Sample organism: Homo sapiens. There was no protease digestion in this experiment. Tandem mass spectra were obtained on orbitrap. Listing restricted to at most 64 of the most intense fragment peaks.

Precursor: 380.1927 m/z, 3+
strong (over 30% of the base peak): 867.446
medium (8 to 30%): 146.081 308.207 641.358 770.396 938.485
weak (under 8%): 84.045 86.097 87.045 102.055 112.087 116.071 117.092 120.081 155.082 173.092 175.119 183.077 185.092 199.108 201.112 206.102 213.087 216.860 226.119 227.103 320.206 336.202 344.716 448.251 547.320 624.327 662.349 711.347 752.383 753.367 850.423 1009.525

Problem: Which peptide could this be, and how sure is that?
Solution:
1) EAAPEYFRR	firm, 99%

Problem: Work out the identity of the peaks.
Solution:
867.446	y6+
938.485	y7+
770.396	y5+
641.358	y4+
850.423	y6-NH3+
175.119	y1+
1009.525	y8+
752.383	y5-H2O+
199.108	internal PE-CO
84.045	Imm-E-H2O
753.367	y5-NH3+
624.327	y4-NH3+
183.077	b2-H2O+
227.103	internal PE
112.087	Imm-R-NH3
102.055	a1+
173.092	a2+
120.081	Imm-F

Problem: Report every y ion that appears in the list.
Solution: y1, y4, y5, y6, y7 and y8.